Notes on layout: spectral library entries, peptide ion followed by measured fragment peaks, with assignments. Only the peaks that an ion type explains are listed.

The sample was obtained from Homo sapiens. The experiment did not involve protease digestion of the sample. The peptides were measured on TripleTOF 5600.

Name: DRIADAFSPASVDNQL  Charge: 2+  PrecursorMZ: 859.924
<peaks>
272.142 386 = b2
456.262 229 = b4
472.214 348 = y4-NH3
554.256 237 = b5-NH3
571.293 841 = b5
675.332 259 = y6
761.401 292 = a7
789.384 1000 = b7
794.382 306 = b15²⁺
876.415 926 = b8
1016.518 210 = a10
1044.525 510 = b10
1113.544 652 = b11-H2O
1131.541 217 = b11
1230.590 334 = b12
1345.646 701 = b13
1459.691 425 = b14
</peaks>
Confidence in the match: 0.99

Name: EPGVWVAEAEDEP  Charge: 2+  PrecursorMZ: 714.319
<peaks>
116.070 1000 = y1
209.093 268 = b2-H2O
227.104 636 = b2
365.180 480 = b4-H2O
551.269 711 = b5-H2O
668.330 288 = b6
739.381 192 = b7
868.420 563 = b8
939.451 273 = b9
1068.491 329 = b10
1312.575 202 = b12
</peaks>
Confidence in the match: 0.99